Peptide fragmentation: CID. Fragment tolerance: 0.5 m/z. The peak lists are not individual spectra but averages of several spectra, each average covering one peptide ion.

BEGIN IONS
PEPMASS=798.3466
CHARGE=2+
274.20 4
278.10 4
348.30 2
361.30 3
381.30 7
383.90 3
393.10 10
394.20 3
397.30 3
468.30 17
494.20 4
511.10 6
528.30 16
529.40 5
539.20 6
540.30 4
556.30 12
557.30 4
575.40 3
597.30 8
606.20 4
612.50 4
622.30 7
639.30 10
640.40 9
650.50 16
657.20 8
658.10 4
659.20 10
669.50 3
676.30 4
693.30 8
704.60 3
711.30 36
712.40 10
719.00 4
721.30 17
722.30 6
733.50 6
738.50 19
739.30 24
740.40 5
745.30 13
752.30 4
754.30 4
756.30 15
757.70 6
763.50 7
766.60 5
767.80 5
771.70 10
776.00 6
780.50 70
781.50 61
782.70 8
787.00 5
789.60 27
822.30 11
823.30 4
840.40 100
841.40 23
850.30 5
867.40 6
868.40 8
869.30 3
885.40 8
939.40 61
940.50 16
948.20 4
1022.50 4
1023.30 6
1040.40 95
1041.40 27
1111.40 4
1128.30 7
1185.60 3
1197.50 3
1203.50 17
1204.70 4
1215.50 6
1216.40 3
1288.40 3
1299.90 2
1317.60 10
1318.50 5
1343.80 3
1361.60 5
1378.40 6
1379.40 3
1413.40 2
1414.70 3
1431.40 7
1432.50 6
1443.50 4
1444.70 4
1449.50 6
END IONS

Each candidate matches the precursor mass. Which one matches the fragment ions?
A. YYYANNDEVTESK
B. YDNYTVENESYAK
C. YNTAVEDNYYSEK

B, namely YDNYTVENESYAK. Matched b and y ions stand at 3 for A, 20 for B and 4 for C.

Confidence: high
Matched peaks: 381.30: y(3); 393.10: b(3); 394.20: b(3) iso1; 468.30: y(4); 528.30: a(4); 539.20: b(4)-NH3; 556.30: b(4); 557.30: b(4) iso1; 597.30: y(5); 639.30: b(5)-H2O; 650.50: y(11)-H2O(2+); 657.20: b(5); 658.10: b(5) iso1; 659.20: y(11)(2+); 693.30: y(6)-H2O; 711.30: y(6); 712.40: y(6) iso1; 739.30: b(6)-NH3; 740.40: b(6)-NH3 iso1; 756.30: b(6); 789.60: parent-H2O(2+); 822.30: y(7)-H2O; 840.40: y(7); 841.40: y(7) iso1; 867.40: b(7)-H2O; 868.40: b(7)-NH3; 869.30: b(7)-NH3 iso1; 885.40: b(7); 939.40: y(8); 940.50: y(8) iso1; 1022.50: y(9)-H2O; 1040.40: y(9); 1041.40: y(9) iso1; 1111.40: b(9)-NH3; 1185.60: y(10)-H2O; 1197.50: b(10)-H2O; 1203.50: y(10); 1204.70: y(10) iso1; 1215.50: b(10); 1216.40: b(10) iso1; 1317.60: y(11); 1318.50: y(11) iso1; 1449.50: b(12)